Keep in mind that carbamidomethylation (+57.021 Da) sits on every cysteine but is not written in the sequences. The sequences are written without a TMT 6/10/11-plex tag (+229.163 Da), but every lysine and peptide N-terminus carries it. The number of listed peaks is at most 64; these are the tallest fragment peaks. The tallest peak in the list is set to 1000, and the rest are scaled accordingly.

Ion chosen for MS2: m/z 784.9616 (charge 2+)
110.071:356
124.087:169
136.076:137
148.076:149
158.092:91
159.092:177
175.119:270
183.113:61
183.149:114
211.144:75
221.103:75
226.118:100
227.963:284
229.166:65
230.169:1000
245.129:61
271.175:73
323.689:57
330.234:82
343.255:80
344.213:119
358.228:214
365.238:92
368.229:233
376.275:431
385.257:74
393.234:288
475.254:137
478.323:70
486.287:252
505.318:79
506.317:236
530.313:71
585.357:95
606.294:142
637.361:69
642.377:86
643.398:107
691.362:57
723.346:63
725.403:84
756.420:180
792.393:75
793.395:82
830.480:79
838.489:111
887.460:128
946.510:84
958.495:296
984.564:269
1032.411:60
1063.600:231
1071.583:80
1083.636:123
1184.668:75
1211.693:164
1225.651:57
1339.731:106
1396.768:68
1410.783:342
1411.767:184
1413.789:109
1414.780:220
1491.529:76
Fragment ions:
158.09  y1-NH3
175.12  y1
230.17  intact tag
271.18  y2-NH3
330.23  a1
358.23  b1
368.23  y3-NH3
385.26  y3
486.29  b2
585.36  b3
642.38  b4
756.42  b5
887.46  b6
958.50  b7
984.56  y9
1071.58  b8
1083.64  y10
1184.67  b9
1211.69  y11
Best match: QQVGNMAILPLR
Match confidence: secure, 99%
Competing matches: none close
PTMs: only the fixed ones
Chemical formula: C66[13C]4H122N19[15N]O18S
Calculated mass: 1567.9071 Da
Share of listed intensity explained: 39%
Cleavages seen: 10 of 11
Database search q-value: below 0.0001
Species: Drosophila melanogaster
Observed mass: 1567.909 Da

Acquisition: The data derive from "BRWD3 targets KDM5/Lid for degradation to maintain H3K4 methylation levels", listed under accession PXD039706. The sample was prepared from Drosophila melanogaster. Sample conditions: material: embryos; time: 18-24 h after egg laying; extract: anti-HA immunoprecipitation; mixed conditions: BRWD3-HA IP and Oregon-R control IP, 3 replicates each. The enzyme used for digestion was trypsin. Instrument: Orbitrap Fusion, HCD.